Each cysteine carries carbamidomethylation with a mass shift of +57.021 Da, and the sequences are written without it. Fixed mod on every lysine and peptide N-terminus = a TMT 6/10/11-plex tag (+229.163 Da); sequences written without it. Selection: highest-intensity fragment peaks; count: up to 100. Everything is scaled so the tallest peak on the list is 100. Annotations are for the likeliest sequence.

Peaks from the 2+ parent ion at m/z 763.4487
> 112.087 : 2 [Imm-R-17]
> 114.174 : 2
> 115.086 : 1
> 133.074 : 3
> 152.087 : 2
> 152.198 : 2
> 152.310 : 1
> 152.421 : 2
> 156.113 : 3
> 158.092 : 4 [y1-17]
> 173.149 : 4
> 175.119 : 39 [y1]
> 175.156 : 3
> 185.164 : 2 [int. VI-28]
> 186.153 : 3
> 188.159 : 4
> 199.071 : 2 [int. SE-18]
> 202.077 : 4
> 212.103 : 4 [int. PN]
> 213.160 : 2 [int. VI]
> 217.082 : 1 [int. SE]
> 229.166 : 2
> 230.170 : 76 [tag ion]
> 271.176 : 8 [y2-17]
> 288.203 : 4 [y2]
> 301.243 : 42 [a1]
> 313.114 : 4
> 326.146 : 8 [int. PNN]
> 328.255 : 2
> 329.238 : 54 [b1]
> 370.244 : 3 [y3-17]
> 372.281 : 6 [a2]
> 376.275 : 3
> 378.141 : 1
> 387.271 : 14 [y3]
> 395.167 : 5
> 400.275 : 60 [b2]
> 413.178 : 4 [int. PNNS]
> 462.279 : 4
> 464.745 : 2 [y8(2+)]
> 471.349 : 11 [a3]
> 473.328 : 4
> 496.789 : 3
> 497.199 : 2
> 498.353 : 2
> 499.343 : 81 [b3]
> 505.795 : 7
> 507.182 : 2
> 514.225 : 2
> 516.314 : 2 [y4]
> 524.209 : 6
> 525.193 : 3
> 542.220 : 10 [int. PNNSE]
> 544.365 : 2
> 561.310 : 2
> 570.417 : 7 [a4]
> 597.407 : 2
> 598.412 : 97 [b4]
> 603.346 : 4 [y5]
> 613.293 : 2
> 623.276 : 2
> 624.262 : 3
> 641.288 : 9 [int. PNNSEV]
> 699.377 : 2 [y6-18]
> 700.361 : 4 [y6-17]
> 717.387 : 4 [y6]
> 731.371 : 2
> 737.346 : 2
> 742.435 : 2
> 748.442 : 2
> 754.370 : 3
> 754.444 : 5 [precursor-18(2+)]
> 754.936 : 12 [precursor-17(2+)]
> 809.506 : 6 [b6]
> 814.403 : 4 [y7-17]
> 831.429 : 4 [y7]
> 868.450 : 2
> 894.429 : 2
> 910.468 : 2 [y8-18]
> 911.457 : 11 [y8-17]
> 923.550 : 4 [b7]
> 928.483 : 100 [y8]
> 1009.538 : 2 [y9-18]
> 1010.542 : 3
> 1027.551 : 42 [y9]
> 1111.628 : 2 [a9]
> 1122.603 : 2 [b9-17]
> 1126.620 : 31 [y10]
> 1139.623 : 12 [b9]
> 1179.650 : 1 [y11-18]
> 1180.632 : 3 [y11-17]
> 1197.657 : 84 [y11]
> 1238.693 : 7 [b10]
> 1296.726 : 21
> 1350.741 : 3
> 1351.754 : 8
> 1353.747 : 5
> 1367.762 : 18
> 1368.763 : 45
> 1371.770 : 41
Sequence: VAVVPNNSEVIR, very high
PTMs: only the fixed ones; Chemical formula: C64[13C]4H117N18[15N]O20; Calculated mass: 1524.8827 Da; Precursor mass error: +0.1 ppm; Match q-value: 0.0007; Observed mass: 1524.883 Da

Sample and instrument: In terms of species, the sample is from Chryseobacterium sp. P567. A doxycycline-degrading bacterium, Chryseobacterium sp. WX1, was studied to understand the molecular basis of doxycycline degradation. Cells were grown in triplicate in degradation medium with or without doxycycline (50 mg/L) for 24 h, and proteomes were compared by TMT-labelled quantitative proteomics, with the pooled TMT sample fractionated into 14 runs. Protein cleavage by trypsin. The fragmentation method was HCD, and the measurements were made on Orbitrap Exploris 480.